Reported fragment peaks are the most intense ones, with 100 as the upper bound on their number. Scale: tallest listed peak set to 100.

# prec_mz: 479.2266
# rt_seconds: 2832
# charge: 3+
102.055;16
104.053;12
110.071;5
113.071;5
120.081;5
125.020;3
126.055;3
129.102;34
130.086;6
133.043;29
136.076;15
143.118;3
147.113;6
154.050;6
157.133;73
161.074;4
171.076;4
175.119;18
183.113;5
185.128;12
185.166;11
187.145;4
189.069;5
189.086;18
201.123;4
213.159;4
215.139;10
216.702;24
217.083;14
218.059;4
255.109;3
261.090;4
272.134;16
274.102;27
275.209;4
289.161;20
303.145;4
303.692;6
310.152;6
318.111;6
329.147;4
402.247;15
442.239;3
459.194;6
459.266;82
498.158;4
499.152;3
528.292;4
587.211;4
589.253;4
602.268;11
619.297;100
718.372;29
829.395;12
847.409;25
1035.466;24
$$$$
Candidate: AISEGMEVC(cam)GINR
Certainty: near certain, 99%
Close rivals: -
Calculated mass: 1434.6595 Da
Precursor mass error: -1.1 ppm
Matched intensity: 75%
Cleavages seen: 9 of 12
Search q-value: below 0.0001
Neutral mass: 1434.658 Da
Ions assigned:
- y(5)+, 619.297
- y(4)+, 459.266
- a(2)+, 157.133
- y(6)+, 718.372
- immonium C(cam), 133.043
- SEG internal, 274.102
- y(7)+, 847.409
- y(9)+, 1035.466
- y(2)+, 289.161
- y(1)+, 175.119
- SE-CO internal, 189.086
- immonium E, 102.055
- y(2)-NH3+, 272.134
- y(3)+, 402.247
- SE internal, 217.083
- immonium M, 104.053
- b(2)+, 185.128
- y(7)-H2O+, 829.395
- y(5)-NH3+, 602.268
- EGM internal, 318.111
- y(5)++, 310.152
- IS-H2O internal, 183.113
- GM internal, 189.069
- C(cam)G internal, 218.059
- IS internal, 201.123
- GM-CO internal, 161.074
- ME internal, 261.090
- y(4)-NH3+, 442.239

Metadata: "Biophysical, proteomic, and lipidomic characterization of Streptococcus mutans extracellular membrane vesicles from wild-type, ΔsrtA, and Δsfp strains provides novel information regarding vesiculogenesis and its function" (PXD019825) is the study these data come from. organism=Streptococcus mutans serotype C. Conditions of this sample: material: cytoplasmic membrane; medium: Terleckyj defined medium; genotype: srtA deletion. Cleaved with trypsin. The mass spectrometer used for acquisition was Q Exactive HF.